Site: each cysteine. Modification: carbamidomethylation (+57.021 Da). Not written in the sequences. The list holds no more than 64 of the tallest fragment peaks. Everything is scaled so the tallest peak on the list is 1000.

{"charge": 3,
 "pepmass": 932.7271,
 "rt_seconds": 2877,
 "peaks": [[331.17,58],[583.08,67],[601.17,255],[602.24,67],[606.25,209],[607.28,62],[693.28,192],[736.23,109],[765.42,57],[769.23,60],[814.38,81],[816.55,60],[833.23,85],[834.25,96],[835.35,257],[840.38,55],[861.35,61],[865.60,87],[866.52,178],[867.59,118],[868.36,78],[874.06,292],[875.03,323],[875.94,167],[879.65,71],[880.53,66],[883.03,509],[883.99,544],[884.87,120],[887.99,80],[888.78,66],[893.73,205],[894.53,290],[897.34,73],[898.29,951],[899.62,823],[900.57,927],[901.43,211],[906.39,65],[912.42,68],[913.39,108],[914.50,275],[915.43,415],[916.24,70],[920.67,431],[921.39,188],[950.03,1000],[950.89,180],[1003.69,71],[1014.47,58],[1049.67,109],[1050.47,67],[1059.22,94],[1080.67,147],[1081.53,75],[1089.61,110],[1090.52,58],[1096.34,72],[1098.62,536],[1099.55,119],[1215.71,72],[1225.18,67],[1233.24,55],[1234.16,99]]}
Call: EAAEAEPAEPSS(ph)PAAEAEGASASSTSSPK
Probability: 40%
Runners-up: EAAEAEPAEPSSPAAEAEGAS(ph)ASSTSSPK [40%]; EAAEAEPAEPS(ph)SPAAEAEGASASSTSSPK [10%]
The peaks do not settle the modification site.
Protein: Myristoylated alanine-rich C-kinase substrate (Marcks, P26645)
Protein positions: 102-130
Taxon: Mus musculus
Peak assignments (best match):
331.17: y(3)
606.25: y(6)
693.28: y(7)
950.03: y(20)^2+
1014.47: y(21)^2+
1098.62: y(23)^2+
601.17: b(6)
769.23: b(8)
898.29: b(9)
834.25: y(9)-NH3
765.42: y(17)-H2O^2+
1089.61: y(23)-H2O^2+
583.08: b(6)-H2O
1003.69: b(22)-H3PO4^2+
1049.67: y(23)-H3PO4^2+ or y(22)^2+
899.62: prec-H3PO4^3+
602.24: b(6) 13C
607.28: y(6) 13C

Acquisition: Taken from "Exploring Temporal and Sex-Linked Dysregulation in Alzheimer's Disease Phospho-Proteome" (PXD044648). Species sampled: Mus musculus. Experimental condition: material: hippocampus; time: 9 months of age; extract: TiO2-enriched phosphopeptides. Enzyme: trypsin. Spectra were recorded on LTQ Orbitrap Elite using CID fragmentation. Fragments were measured at unit resolution, so match them within 0.5 m/z.